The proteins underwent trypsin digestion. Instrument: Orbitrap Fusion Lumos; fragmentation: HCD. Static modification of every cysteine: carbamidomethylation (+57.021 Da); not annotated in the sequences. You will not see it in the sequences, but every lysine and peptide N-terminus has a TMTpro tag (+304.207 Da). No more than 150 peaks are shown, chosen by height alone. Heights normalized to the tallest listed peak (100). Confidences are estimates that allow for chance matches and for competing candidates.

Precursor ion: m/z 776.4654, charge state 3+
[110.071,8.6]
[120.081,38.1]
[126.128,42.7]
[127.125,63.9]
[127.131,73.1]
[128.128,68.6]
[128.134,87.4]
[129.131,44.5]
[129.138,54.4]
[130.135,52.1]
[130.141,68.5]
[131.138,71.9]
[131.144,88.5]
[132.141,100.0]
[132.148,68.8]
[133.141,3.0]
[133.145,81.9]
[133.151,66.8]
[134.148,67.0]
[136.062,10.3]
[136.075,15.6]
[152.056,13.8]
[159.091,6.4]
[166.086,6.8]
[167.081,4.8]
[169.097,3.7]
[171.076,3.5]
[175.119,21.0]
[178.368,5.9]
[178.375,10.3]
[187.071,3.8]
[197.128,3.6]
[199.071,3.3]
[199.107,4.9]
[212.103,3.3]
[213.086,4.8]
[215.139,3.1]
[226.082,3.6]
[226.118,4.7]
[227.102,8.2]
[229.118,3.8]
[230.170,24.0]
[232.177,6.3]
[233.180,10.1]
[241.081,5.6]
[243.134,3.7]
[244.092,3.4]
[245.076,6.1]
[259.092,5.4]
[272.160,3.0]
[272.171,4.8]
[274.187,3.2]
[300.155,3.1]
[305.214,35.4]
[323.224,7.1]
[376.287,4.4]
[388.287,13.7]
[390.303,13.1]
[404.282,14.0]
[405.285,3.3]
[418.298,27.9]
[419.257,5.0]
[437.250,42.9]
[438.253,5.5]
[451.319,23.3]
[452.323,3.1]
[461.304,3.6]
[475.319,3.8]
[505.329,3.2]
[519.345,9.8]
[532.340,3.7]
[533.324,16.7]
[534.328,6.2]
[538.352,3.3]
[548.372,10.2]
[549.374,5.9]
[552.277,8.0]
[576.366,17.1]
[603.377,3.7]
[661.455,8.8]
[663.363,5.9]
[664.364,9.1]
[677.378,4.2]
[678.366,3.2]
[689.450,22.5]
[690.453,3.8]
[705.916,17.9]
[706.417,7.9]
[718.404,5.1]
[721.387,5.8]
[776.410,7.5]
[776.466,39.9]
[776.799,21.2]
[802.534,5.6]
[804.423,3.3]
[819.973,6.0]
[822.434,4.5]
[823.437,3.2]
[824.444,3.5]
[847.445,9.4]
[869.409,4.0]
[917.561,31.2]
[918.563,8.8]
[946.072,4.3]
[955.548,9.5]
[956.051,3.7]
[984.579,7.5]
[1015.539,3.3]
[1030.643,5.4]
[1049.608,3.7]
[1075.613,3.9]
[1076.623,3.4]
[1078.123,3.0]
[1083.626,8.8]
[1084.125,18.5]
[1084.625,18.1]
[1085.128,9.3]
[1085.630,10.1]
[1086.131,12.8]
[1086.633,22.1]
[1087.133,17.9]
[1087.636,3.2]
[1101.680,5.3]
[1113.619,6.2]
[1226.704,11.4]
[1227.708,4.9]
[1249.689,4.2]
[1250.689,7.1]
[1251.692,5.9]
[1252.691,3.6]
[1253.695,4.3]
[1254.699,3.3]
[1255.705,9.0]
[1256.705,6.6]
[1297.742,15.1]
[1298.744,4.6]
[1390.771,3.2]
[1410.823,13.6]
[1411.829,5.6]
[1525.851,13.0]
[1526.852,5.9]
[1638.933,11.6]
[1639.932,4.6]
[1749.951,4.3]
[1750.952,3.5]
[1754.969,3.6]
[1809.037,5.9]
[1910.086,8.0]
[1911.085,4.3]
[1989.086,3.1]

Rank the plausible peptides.
LTGLLDLALEKDYVR
ID confidence: 99%

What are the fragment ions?
175.119 (y1); 274.187 (y2); 437.250 (y3); 552.277 (y4); 984.579 (y5); 1113.619 (y6); 1226.704 (y7); 1297.742 (y8); 1410.823 (y9); 705.916 (y9++); 1525.851 (y10); 1638.933 (y11); 819.973 (y11++); 1809.037 (y13); 1910.086 (y14); 955.548 (y14++); 418.298 (b1); 519.345 (b2); 576.366 (b3); 689.450 (b4); 802.534 (b5); 917.561 (b6); 1030.643 (b7); 1101.680 (b8); 946.072 (b12++); 390.303 (a1); 548.372 (a3); 661.455 (a4); 776.466 (parent+++); 215.139 (int. LE-CO); 229.118 (int. LD); 243.134 (int. LE); 272.160 (int. TGL); 300.155 (int. DLA); 677.378 (int. EKD); 136.075 (Imm-Y); 305.214 (tag ion); 126.128 (reporter); 127.125 (reporter); 127.131 (reporter); 128.128 (reporter); 128.134 (reporter); 129.131 (reporter); 129.138 (reporter); 130.135 (reporter); 130.141 (reporter); 131.138 (reporter); 131.144 (reporter); 132.141 (reporter); 132.148 (reporter); 133.141 (reporter); 133.145 (reporter); 133.151 (reporter); 134.148 (reporter); 438.253 (y3 M+1); 549.374 (a3 M+1); 690.453 (b4 M+1); 706.417 (y9++ M+1); 776.799 (parent+++ M+1); 918.563 (b6 M+1); 956.051 (y14++ M+1); 1227.708 (y7 M+1); 1298.744 (y8 M+1); 1411.829 (y9 M+1); 1526.852 (y10 M+1); 1639.932 (y11 M+1); 1911.085 (y14 M+1)